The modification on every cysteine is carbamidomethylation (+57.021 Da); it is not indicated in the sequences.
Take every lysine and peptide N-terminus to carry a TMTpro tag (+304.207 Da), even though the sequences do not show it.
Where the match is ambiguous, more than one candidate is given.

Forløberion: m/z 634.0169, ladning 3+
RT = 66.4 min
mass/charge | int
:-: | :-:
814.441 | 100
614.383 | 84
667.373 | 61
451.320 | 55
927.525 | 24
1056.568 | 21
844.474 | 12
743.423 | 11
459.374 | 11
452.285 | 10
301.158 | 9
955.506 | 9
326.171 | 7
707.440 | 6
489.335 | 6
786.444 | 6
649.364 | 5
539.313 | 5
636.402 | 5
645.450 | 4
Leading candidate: FSQFLETEYK
Confidence: secure
Chemical formula: C77[13C]14H136N14[15N]4O25
Precursor error: +0.7 ppm
Intensity explained: 90%
Observed mass: 1899.029 Da
Interpreted peaks: 451.320 (y1); 614.383 (y2); 743.423 (y3); 844.474 (y4); 452.285 (b1); 539.313 (b2); 667.373 (b3); 814.441 (b4); 927.525 (b5); 1056.568 (b6); 955.506 (y5-18); 649.364 (b3-18); 786.444 (a4)

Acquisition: Sample source (organism): Homo sapiens. Experimental condition: run type: fraction series; extract: whole proteome (no phospho-enrichment); tmt channels: vehicle (DMSO) or ALK inhibitor (AL1), monoculture or coculture with fibroblasts, 4 replicates each; fraction: 19. For digestion, trypsin was used. Source instrument: Q Exactive.